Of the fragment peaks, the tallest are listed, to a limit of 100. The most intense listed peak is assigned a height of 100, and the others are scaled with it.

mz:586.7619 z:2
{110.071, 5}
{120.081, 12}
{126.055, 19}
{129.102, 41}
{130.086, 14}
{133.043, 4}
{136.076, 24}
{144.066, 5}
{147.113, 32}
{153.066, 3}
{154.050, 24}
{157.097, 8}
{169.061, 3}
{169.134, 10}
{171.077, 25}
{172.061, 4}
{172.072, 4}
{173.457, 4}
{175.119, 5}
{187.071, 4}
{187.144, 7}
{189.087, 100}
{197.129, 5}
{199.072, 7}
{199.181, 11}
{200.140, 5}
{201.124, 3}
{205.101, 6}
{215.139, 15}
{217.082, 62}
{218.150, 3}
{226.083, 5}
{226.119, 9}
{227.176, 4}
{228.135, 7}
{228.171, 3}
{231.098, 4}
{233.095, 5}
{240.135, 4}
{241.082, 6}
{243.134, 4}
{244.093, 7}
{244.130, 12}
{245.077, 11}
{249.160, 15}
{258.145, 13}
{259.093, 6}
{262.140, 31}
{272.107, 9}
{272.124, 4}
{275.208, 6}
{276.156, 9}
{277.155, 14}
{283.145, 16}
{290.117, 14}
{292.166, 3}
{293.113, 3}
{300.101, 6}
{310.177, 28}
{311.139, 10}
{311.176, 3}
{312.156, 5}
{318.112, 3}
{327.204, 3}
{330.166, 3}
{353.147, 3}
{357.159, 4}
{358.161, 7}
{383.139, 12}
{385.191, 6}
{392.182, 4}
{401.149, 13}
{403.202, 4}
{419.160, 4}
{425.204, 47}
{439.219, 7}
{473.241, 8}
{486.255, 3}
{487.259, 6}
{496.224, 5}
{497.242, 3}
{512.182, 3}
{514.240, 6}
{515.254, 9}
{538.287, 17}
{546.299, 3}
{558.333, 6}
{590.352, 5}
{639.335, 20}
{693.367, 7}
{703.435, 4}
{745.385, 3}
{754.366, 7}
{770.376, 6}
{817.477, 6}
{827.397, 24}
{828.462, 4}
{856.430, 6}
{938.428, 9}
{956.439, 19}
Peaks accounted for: y1+ +K 147.11, y2+ +D 262.14, y3+ +Y 425.20, y4+ +L 538.29, y5+ +T 639.34, y6+ +M 770.38, y7+ +G 827.40, y8+ +E 956.44, b2+ +SE 217.08, y1-H2O+ 129.10, y1-NH3+ 130.09, y2-H2O+ 244.13, y8-H2O+ 938.43, b2-H2O+ 199.07, a2+ 189.09, internal EG-H2O 169.06, internal EG 187.07, internal TL-CO 187.14, internal TL-H2O 197.13, internal MT-CO 205.10, internal TL 215.14, internal EE-CO 231.10, internal MT 233.10, internal EE-H2O 241.08, internal LY-CO 249.16, internal EE 259.09, internal GMT-H2O 272.11, internal LY 277.16, internal GMT 290.12, internal EGM-H2O 300.10, internal EGM 318.11, internal LYD 392.18, internal GMTL 403.20, internal EGMT 419.16, immonium Y 136.08
Peptide call: SEEGMTLYDK, high, 99%
Mods: none | Precursor mass error: +2.2 ppm | Bond coverage: 8 of 9 | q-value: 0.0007 | Source protein: Bifunctional protein RfaE, domain I (rfaE, D5RFR1) | Neutral mass: 1171.509 Da | Order not fixed by the main ion series: S1-E2

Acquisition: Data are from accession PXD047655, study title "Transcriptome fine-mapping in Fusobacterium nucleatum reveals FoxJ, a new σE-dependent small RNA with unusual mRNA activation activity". The sample material stems from Fusobacterium nucleatum subsp. nucleatum ATCC 23726. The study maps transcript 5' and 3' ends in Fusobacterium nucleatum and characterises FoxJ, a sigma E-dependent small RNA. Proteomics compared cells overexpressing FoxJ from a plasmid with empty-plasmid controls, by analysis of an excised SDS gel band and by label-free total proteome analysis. Sample details: strain: ATCC 23726; material: cells; genome: NZ_CP028109.1. Digestion: trypsin. Instrument used: Orbitrap Fusion. Fragmentation used: HCD.